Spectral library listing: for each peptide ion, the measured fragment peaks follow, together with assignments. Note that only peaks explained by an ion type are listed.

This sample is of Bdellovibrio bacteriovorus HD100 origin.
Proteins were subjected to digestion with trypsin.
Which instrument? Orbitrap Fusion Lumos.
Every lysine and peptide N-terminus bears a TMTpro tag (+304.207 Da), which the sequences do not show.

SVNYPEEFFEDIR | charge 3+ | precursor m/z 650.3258
<pre>
mz = 605.36; height = 1.000; ann = b3
mz = 136.08; height = 0.775; ann = immonium Y
mz = 288.20; height = 0.683; ann = y2
mz = 364.25; height = 0.601; ann = a1
mz = 491.31; height = 0.475; ann = b2
mz = 120.08; height = 0.353; ann = immonium F
mz = 392.25; height = 0.325; ann = b1
mz = 1181.55; height = 0.255; ann = y9
mz = 768.42; height = 0.252; ann = b4
mz = 740.43; height = 0.219; ann = a4
mz = 679.34; height = 0.214; ann = y5
mz = 305.21; height = 0.186; ann = intact tag
mz = 1084.49; height = 0.179; ann = y8
mz = 826.40; height = 0.162; ann = y6
mz = 955.44; height = 0.155; ann = y7
mz = 356.14; height = 0.106; ann = int(PEE)
mz = 473.31; height = 0.099; ann = b2-H2O
mz = 577.36; height = 0.089; ann = a3
</pre>
ID confidence: 99%

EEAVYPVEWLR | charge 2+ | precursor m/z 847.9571
<pre>
mz = 733.40; height = 1.000; ann = b4
mz = 896.46; height = 0.788; ann = b5
mz = 474.28; height = 0.719; ann = y3
mz = 434.26; height = 0.653; ann = b1
mz = 634.33; height = 0.588; ann = b3
mz = 799.44; height = 0.550; ann = y6
mz = 563.30; height = 0.453; ann = b2
mz = 963.51; height = 0.418; ann = y7 M+1
mz = 962.51; height = 0.404; ann = y7
mz = 326.17; height = 0.347; ann = int(PVE)
mz = 1132.61; height = 0.301; ann = y9
mz = 1261.66; height = 0.226; ann = y10
mz = 1061.58; height = 0.175; ann = y8
mz = 457.25; height = 0.167; ann = y3-NH3
mz = 1221.64; height = 0.164; ann = b8
mz = 406.26; height = 0.158; ann = a1
</pre>
ID confidence: 99%

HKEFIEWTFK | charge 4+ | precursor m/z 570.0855
<pre>
mz = 451.32; height = 1.000; ann = y1
mz = 575.84; height = 0.914; ann = b4++
mz = 696.91; height = 0.792; ann = b6++
mz = 598.39; height = 0.770; ann = y2
mz = 502.31; height = 0.707; ann = b3++
mz = 335.21; height = 0.532; ann = b3+++
mz = 699.43; height = 0.406; ann = y3
mz = 384.23; height = 0.403; ann = b4+++
mz = 632.39; height = 0.361; ann = b5++
mz = 120.08; height = 0.331; ann = immonium F
mz = 159.09; height = 0.322; ann = immonium W
mz = 464.94; height = 0.206; ann = b6+++
mz = 437.79; height = 0.145; ann = b2++
mz = 305.21; height = 0.109; ann = intact tag
mz = 442.27; height = 0.103; ann = b1
mz = 221.64; height = 0.100; ann = b1++
mz = 292.20; height = 0.090; ann = b2+++
mz = 299.70; height = 0.079; ann = y2++
mz = 831.46; height = 0.050; ann = b8-H2O++
</pre>
ID confidence: 99%

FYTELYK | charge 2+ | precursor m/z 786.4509
<pre>
mz = 845.43; height = 1.000; ann = b4
mz = 958.52; height = 0.935; ann = b5
mz = 452.28; height = 0.890; ann = b1
mz = 451.32; height = 0.780; ann = y1
mz = 614.38; height = 0.673; ann = y2
mz = 727.47; height = 0.493; ann = y3
mz = 305.21; height = 0.456; ann = intact tag
mz = 1120.62; height = 0.449; ann = y6
mz = 1121.58; height = 0.420; ann = b6
mz = 615.34; height = 0.380; ann = b2
mz = 424.29; height = 0.351; ann = a1
mz = 716.39; height = 0.349; ann = b3
mz = 957.56; height = 0.307; ann = y5
mz = 856.51; height = 0.272; ann = y4
mz = 817.44; height = 0.162; ann = a4
mz = 587.35; height = 0.145; ann = a2
mz = 930.53; height = 0.119; ann = a5
mz = 827.42; height = 0.097; ann = b4-H2O
mz = 688.40; height = 0.081; ann = a3
mz = 777.45; height = 0.073; ann = p-H2O++
mz = 1093.59; height = 0.068; ann = a6
mz = 838.50; height = 0.045; ann = y4-H2O
mz = 507.24; height = 0.045; ann = int(YTEL)
mz = 698.38; height = 0.037; ann = b3-H2O
mz = 1102.61; height = 0.035; ann = y6-H2O
</pre>
ID confidence: 99%